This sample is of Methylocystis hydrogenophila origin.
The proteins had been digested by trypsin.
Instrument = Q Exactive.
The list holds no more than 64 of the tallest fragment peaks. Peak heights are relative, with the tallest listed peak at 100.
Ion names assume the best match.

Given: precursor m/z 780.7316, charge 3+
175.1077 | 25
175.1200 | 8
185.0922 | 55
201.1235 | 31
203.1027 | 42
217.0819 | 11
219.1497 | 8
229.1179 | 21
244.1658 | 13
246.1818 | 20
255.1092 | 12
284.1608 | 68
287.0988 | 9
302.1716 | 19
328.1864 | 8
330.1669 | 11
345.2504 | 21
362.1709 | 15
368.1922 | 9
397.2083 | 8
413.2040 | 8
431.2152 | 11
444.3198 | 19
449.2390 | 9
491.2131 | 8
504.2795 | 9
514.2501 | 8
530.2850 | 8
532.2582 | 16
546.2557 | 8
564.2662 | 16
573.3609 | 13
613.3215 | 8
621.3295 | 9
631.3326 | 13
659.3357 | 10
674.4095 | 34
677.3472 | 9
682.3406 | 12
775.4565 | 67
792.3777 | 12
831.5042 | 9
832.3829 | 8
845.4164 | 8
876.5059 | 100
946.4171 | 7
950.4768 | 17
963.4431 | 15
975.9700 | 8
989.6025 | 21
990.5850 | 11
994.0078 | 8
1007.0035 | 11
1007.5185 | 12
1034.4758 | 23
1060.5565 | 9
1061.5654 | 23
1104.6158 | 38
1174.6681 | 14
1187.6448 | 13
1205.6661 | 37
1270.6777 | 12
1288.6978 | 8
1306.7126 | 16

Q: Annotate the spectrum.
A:
m/z 876.51: y(8)
m/z 284.16: b(3)-H2O
m/z 775.46: y(7)
m/z 185.09: b(2)-H2O
m/z 203.10: b(2)
m/z 1104.62: y(10)
m/z 1205.67: y(11)
m/z 674.41: y(6)
m/z 201.12: int. TV
m/z 175.11: a(2)
m/z 1034.48: b(10)
m/z 229.12: int. DL
m/z 345.25: y(3)
m/z 246.18: y(2)
m/z 302.17: b(3)
m/z 444.32: y(4)
m/z 564.27: b(5)
m/z 1306.71: y(12)
m/z 362.17: int. VFD
m/z 963.44: b(9)
m/z 573.36: y(5)
m/z 1187.64: y(11)-H2O
m/z 792.38: b(7)
m/z 431.22: int. TTDL
m/z 217.08: int. TD
m/z 330.17: int. TDL
m/z 659.34: b(6)-H2O
m/z 449.24: b(4)
m/z 287.10: int. DGN
m/z 677.35: b(6)
m/z 328.19: int. EVV
m/z 491.21: int. FDLD
m/z 546.26: b(5)-H2O
m/z 1288.70: y(12)-H2O
m/z 946.42: b(9)-NH3

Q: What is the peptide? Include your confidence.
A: TTVFDLDGNATTDLTTTEVVVK, probability 0.99

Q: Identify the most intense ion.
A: That peak, m/z 876.5059, is y(8): the last 8 residues (TTTEVVVK), charge 1+.

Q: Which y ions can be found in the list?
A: y2, y3, y4, y5, y6, y7, y8, y10, y11 and y12.

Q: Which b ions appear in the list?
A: b2, b3, b4, b5, b6, b7, b9 and b10.

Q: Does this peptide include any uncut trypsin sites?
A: The peptide contains none.